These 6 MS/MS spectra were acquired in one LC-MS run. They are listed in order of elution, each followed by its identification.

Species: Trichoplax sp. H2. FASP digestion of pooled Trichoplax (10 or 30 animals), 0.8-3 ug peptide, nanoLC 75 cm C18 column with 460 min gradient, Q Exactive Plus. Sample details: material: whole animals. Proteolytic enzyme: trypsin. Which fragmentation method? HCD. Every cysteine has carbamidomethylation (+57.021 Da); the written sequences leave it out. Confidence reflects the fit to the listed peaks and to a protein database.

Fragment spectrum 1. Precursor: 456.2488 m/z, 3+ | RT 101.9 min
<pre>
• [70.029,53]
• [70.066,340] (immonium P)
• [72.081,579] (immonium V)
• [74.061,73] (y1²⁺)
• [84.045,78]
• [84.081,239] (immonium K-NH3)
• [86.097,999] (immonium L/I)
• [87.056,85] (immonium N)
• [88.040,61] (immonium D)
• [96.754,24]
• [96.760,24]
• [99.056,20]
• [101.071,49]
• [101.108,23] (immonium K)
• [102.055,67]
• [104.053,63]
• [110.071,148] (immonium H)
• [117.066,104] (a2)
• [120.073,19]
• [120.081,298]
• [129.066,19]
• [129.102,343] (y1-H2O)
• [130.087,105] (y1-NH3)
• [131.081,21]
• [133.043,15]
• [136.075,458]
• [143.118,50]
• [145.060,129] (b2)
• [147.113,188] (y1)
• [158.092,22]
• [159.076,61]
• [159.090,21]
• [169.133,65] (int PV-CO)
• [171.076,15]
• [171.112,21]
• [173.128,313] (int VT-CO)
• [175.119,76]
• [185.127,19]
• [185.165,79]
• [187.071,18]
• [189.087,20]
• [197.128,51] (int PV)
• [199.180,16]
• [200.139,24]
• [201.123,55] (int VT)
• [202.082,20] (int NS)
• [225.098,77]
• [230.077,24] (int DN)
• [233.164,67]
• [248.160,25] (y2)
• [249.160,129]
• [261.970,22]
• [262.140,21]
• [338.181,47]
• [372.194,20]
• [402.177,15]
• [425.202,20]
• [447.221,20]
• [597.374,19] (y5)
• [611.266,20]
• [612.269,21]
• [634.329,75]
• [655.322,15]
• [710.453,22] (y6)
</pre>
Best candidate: SGDNSPVILHVTK (90%)
Elemental formula: C59H99N17O20
Source protein: Elongation factor-like 1 (TRIADDRAFT_30782, B3S7Y8)
Location: 413-425
Order taken from the database: S1-G2, D3-V7, L9-V11
Probably mixed in: SHLPGYVADYDK [z=3] - b2 225.098, y2 262.140, b3 338.181, y3 425.202, y5 611.266, b6 655.322

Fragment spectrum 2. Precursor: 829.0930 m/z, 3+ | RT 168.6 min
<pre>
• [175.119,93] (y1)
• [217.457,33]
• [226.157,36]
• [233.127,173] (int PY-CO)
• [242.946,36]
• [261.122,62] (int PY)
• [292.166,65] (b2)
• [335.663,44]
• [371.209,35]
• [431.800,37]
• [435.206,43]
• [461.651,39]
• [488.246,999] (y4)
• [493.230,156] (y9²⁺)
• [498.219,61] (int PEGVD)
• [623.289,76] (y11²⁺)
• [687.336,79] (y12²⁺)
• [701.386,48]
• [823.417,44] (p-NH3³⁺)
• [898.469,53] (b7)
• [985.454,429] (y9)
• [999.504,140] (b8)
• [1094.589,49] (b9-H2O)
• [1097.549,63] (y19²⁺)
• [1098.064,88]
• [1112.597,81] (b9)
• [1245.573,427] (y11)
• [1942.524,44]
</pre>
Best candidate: KYTYTQLTIKPYPEGVDPSER (90%)
Elemental formula: C113H173N27O36
Source protein: HP domain-containing protein (TRIADDRAFT_54421, B3RRZ6)
Location: 776-796
Order taken from the database: K1-Y2, T3-L7, P11-Y12, P13-D17, P18-E20

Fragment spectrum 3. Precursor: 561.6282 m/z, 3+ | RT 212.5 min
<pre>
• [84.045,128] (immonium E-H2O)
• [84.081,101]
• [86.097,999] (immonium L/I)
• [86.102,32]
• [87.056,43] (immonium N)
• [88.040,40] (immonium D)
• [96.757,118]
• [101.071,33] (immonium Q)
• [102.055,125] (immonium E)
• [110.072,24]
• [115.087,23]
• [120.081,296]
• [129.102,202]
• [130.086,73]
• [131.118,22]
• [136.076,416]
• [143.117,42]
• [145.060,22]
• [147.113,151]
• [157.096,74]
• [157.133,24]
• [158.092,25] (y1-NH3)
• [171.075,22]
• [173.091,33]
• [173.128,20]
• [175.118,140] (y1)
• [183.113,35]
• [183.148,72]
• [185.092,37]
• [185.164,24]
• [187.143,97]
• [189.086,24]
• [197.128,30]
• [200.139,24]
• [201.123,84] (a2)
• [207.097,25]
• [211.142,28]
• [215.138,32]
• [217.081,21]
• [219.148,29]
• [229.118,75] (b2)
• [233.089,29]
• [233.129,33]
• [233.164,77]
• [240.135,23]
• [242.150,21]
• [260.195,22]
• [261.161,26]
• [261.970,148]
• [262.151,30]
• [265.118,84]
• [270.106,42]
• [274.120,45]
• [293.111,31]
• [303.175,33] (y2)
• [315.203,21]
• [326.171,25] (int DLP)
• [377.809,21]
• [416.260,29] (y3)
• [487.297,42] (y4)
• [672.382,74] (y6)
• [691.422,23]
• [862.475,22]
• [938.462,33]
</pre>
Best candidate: LDLPIDNTENAAIQR (90%)
Elemental formula: C71H119N21O26
Source protein: RIB43A-like with coiled-coils protein 2 (TRIADDRAFT_56369, B3RXY1)
Location: 4-18
Order taken from the database: L1-D2, L3-E9, N10-A11

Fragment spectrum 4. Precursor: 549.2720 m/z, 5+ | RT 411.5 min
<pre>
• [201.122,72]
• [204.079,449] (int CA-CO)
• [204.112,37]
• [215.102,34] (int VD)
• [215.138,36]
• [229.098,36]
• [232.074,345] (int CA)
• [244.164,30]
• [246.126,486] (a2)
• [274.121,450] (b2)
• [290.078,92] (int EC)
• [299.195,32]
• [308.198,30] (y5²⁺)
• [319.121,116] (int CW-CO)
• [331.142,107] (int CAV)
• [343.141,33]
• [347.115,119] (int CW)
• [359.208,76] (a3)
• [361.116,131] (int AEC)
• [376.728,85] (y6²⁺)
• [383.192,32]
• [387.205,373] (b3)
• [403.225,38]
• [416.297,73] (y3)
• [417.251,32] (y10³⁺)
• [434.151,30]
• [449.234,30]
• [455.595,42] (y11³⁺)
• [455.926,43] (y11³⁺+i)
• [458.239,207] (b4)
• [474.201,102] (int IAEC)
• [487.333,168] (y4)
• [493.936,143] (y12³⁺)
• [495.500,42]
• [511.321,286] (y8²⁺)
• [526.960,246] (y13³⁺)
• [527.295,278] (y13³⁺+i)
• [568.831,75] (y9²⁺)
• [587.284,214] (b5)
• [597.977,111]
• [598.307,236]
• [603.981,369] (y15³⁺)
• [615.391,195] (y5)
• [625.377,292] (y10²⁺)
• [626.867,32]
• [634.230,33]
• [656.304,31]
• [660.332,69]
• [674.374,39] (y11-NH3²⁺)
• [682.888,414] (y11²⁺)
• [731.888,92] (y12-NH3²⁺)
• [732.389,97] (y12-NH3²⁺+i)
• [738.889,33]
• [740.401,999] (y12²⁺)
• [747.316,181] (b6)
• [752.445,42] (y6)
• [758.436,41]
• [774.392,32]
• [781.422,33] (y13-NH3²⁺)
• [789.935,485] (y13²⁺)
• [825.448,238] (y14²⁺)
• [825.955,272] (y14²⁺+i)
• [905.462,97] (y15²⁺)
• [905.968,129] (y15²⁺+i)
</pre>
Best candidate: CLIAECWCAVDDLDRIHQALKR (99%)
Elemental formula: C116H188N36O35S3
Source protein: V-type proton ATPase subunit a (TRIADDRAFT_63669, B3RPL7)
Location: 324-345
Order taken from the database: C1-L2, R15-I16, L20-R22

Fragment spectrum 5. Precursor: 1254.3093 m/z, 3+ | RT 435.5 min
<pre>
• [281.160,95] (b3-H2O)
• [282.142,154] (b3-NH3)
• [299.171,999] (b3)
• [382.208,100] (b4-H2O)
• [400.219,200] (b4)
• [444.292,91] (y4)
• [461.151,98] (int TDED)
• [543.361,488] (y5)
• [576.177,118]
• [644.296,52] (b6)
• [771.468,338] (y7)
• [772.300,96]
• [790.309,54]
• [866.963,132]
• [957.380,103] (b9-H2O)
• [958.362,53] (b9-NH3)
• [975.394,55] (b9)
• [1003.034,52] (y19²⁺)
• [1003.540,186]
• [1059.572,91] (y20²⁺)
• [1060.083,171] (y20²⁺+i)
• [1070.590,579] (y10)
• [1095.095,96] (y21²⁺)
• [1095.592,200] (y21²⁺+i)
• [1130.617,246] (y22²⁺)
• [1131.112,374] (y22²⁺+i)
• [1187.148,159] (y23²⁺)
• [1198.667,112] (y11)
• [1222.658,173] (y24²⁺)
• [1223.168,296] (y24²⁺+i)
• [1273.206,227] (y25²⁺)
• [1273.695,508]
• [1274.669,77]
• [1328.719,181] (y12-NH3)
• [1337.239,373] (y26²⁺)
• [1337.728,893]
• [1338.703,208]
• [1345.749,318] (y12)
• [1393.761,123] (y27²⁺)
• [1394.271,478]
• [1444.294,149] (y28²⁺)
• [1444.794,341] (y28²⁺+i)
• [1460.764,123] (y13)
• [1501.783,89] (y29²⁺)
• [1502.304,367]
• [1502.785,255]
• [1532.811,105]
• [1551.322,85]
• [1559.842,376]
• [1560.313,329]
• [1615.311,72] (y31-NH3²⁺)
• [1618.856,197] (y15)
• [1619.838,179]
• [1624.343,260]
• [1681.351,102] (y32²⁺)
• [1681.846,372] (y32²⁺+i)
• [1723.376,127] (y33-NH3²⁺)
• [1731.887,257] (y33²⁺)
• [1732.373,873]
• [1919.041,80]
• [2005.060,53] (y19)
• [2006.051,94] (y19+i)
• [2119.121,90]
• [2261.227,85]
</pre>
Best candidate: NAITDEDDTIQTAIAALSSVLSADFKPSDLDVGIVR (99%)
Elemental formula: C162H266N42O60
Source protein: Proteasome subunit alpha type (TRIADDRAFT_27191, B3S0R2)
Location: 189-224
Order taken from the database: N1-I3, D5-E6, S18-L21, S22-A23, P27-D29, L30-D31, G33-R36

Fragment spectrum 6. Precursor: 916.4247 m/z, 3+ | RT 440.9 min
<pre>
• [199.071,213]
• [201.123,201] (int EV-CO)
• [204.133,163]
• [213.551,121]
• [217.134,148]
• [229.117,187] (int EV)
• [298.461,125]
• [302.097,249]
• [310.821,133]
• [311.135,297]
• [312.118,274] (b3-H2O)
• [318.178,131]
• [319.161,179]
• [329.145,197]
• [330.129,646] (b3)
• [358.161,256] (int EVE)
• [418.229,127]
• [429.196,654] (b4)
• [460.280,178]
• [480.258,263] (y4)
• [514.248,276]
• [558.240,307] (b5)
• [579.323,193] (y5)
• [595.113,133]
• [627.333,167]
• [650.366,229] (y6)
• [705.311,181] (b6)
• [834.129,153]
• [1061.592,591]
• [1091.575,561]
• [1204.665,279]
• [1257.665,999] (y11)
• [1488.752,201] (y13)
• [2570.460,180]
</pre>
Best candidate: (+42.01)-ASEVEFYYDIACPFSYLAVSAFR (90%)
Elemental formula: C129H179N27O38S
Source protein: DSBA-like thioredoxin domain-containing protein (TRIADDRAFT_63921, B3RTU8)
Location: 2-24
Order taken from the database: A1-E3, Y7-I10, A11-C12, P13-L17, S20-R23